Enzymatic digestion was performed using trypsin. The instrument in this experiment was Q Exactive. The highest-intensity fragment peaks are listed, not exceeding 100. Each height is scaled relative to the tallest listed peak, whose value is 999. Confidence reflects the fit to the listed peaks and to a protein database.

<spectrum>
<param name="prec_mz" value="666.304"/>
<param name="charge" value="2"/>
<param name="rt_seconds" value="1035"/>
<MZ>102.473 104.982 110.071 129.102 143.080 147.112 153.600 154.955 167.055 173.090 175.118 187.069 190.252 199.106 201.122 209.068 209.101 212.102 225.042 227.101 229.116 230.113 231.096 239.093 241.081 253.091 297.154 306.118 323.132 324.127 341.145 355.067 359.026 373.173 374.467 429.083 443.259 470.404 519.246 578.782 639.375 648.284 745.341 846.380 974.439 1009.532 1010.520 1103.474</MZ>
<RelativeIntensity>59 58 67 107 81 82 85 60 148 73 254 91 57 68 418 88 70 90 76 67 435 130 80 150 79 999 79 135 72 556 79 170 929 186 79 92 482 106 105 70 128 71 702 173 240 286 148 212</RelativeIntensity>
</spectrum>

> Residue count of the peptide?
It has 13 residues.

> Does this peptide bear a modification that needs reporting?
Modifications to report: none.

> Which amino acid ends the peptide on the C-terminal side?
R = arginine.

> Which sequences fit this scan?
VEEGATPETAGDR
Probability: 99%

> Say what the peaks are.
y1 = 175.118, y5 = 519.246, y6 = 648.284, y7 = 745.341, y7++ = 373.173, y8 = 846.380, y10 = 974.439, y11 = 1103.474, b2 = 229.116, a2 = 201.122, int(GAT-H2O) = 212.102, int(GAT) = 230.113